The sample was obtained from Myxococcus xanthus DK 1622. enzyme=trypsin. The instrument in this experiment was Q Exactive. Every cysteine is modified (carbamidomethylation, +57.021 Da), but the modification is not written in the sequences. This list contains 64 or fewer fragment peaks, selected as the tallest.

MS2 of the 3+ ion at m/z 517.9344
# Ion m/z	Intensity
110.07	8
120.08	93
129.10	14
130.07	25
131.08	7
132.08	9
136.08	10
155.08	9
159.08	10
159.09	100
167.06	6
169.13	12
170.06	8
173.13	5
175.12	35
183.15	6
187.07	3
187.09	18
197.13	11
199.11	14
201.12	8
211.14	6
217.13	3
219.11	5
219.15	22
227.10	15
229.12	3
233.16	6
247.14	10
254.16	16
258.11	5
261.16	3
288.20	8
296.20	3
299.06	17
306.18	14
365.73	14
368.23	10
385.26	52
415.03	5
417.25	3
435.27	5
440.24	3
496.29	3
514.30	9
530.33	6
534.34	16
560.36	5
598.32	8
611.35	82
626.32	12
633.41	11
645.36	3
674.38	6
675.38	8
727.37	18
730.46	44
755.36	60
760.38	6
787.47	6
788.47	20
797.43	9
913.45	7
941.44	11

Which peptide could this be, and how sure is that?
RPWWEWPEPLR
Certainty: secure, 99%
Also possible: none close

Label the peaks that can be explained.
W immonium at 159.09, y(5) at 611.35, b(5) at 755.36, y(3) at 385.26, y(1) at 175.12, a(5) at 727.37, b(2) at 254.16, internal PE at 227.10, y(5)++ at 306.18, internal PE-CO at 199.11, b(4) at 626.32, b(6) at 941.44, y(3)-NH3 at 368.23, y(6) at 797.43, y(4) at 514.30, y(2) at 288.20, a(4) at 598.32, a(6) at 913.45, internal PL-CO at 183.15, internal PL at 211.14, b(3) at 440.24, y(4)-H2O at 496.29